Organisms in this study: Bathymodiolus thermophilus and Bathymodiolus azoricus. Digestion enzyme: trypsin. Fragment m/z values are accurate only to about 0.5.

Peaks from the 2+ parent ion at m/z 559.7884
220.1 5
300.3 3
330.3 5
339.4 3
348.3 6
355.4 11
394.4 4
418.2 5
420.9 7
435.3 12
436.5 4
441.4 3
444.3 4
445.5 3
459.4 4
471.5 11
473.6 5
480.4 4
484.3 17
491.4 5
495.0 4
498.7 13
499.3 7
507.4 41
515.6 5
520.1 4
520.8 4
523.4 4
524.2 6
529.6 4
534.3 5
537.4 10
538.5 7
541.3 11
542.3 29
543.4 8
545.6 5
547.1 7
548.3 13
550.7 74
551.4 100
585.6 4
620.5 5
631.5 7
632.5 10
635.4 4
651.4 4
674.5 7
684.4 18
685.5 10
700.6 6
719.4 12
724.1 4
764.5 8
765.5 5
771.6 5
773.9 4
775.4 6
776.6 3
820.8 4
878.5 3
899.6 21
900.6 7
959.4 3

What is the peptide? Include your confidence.
KLIEAESQNS - near certain

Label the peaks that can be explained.
220.1 y(2), 330.3 y(3)-H2O, 348.3 y(3), 355.4 b(3), 418.2 y(4)-NH3, 435.3 y(4), 436.5 y(4) M+1, 484.3 b(4), 507.4 b(9) 2+, 537.4 b(5)-H2O, 550.7 prec-H2O 2+, 635.4 y(6), 684.4 b(6), 685.5 b(6) M+1, 764.5 y(7), 765.5 y(7) M+1, 771.6 b(7), 899.6 b(8), 900.6 b(8) M+1